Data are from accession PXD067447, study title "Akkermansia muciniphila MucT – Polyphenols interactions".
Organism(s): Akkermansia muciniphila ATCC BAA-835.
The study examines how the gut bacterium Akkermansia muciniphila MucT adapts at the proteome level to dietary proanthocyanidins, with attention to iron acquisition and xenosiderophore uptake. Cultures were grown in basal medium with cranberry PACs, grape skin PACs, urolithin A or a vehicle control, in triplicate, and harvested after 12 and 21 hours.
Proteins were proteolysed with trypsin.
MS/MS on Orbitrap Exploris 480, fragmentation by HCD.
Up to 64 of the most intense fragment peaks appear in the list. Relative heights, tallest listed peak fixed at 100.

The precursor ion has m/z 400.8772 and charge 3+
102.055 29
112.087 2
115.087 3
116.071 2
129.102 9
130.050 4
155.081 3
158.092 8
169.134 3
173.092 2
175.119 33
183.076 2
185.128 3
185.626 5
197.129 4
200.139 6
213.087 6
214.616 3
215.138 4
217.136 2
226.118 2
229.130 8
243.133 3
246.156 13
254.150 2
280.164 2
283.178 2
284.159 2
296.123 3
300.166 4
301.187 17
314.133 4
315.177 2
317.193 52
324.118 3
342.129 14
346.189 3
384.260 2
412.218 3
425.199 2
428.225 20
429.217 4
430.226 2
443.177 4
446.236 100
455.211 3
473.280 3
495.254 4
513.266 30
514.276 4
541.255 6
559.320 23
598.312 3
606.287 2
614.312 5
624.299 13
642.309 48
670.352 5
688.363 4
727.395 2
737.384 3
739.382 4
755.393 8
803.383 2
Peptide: KATPDELEAAR 90%
Modifications: none; Error: -4.0 ppm; Bond coverage: 9 of 10; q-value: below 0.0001; Protein match: Uncharacterized protein (Amuc_1473, B2UL22); Location: 68-78; Order not shown by the fragments: K1-A2
Annotation: 175.12 [y1], 246.16 [y2], 317.19 [y3], 446.24 [y4], 559.32 [y5], 280.16 [y5 2+], 688.36 [y6], 803.38 [y7], 200.14 [b2], 301.19 [b3], 513.27 [b5], 642.31 [b6], 755.39 [b7], 158.09 [y1-NH3], 229.13 [y2-NH3], 300.17 [y3-NH3], 428.23 [y4-H2O], 214.62 [y4-H2O 2+], 670.35 [y6-H2O], 283.18 [b3-H2O], 284.16 [b3-NH3], 495.25 [b5-H2O], 624.30 [b6-H2O], 737.38 [b7-H2O], 614.31 [a6], 727.40 [a7], 155.08 [AT-H2O internal], 173.09 [AT internal], 213.09 [PD internal], 215.14 [EL-CO internal], 243.13 [EL internal], 296.12 [TPD-H2O internal], 314.13 [TPD internal], 324.12 [PDE-H2O internal], 342.13 [PDE internal], 443.18 [TPDE internal], 455.21 [PDEL internal], 102.06 [imm. E], 112.09 [imm. R-NH3]